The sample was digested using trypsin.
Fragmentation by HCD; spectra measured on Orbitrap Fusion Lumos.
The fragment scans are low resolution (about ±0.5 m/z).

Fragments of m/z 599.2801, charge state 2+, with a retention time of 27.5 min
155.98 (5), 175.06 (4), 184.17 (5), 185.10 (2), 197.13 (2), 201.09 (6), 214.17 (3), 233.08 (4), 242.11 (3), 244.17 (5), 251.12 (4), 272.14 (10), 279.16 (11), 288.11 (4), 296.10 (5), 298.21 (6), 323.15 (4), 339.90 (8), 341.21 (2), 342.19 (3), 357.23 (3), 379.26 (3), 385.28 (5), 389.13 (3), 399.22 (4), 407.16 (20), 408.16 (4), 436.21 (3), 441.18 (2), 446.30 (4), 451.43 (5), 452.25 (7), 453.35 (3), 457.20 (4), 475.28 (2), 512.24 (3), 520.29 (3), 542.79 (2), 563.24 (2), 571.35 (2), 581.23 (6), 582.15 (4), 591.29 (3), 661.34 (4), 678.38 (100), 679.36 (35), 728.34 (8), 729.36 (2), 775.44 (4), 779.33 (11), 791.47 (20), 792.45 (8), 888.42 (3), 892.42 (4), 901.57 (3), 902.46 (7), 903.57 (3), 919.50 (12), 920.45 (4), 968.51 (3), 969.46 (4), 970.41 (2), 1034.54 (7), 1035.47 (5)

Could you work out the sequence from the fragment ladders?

The 2+ precursor at m/z 599.2801 corresponds to a neutral mass of 1196.546 Da.

The y ions, taken from the C-terminus, build up from water plus a proton (19.018):
y1 175.06: +156.04 = R
y3 452.25: +277.19 = maybe N + Y; order not shown
y4 581.23: +128.98 = E
y5 678.38: +97.15 = P
y6 791.47: +113.09 = L/I
y7 919.50: +128.03 = K/Q
y8 1034.54: +115.04 = D
Step from the last y ion to MH+: 163.01 = Y

b-ion ladder, read starting at the N-terminus, from a single proton (1.007):
b2 279.16: +278.15 = maybe D + Y, or F + M, or M + M(+15.99); order not shown
b3 407.16: +128.00 = K/Q
b4 520.29: +113.13 = L/I

Together the steps give YD(K/Q)LPE<gap 277.19>R, with each open stretch written as its mass. L is written for L/I.

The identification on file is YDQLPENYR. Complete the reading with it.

The gap of 277.19 is NY, calculated 277.106.
The peptide's calculated mass is 1196.546 Da.

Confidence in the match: 0.99
Labelled peaks: 175.06 y1 | 251.12 a2 | 279.16 b2 | 339.90 y5²⁺ | 379.26 a3 | 389.13 b3-H2O | 407.16 b3 | 408.16 b3+i | 452.25 y3 | 453.35 y3+i | 520.29 b4 | 563.24 y4-H2O | 581.23 y4 | 661.34 y5-NH3 | 678.38 y5 | 679.36 y5+i | 728.34 b6-H2O | 791.47 y6 | 792.45 y6+i | 901.57 y7-H2O | 902.46 y7-NH3 | 903.57 y7-NH3+i | 919.50 y7 | 920.45 y7+i | 1034.54 y8 | 1035.47 y8+i